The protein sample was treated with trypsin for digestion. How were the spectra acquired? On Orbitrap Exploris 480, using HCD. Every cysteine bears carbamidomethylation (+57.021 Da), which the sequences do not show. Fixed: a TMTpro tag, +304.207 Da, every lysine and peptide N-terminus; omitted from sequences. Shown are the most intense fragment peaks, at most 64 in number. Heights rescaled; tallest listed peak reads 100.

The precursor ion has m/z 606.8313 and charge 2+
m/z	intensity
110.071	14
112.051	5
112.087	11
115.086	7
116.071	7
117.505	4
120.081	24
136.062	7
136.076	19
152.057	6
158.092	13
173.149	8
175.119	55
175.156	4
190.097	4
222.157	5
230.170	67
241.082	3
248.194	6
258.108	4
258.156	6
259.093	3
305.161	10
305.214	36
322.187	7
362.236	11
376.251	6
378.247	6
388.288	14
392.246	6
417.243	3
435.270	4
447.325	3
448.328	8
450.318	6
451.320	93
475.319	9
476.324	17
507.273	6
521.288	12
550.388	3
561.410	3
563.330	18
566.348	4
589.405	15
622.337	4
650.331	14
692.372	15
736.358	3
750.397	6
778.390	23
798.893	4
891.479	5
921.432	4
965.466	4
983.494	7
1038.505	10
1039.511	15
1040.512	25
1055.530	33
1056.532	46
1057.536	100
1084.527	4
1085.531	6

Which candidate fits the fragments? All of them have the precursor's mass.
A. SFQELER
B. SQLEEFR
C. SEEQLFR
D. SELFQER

Candidate C, SEEQLFR. A count of matched b and y ions gives 3 for A, 4 for B, 10 for C and 4 for D.

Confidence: 0.99
Fragment ions: 112.087 [R-17 immonium] | 120.081 [F immonium] | 158.092 [y1-17] | 175.119 [y1] | 305.161 [y2-17] | 305.214 [whole tag] | 322.187 [y2] | 392.246 [b1] | 435.270 [y3] | 521.288 [b2] | 563.330 [y4] | 622.337 [a3] | 650.331 [b3] | 692.372 [y5] | 750.397 [a4] | 778.390 [b4] | 891.479 [b5]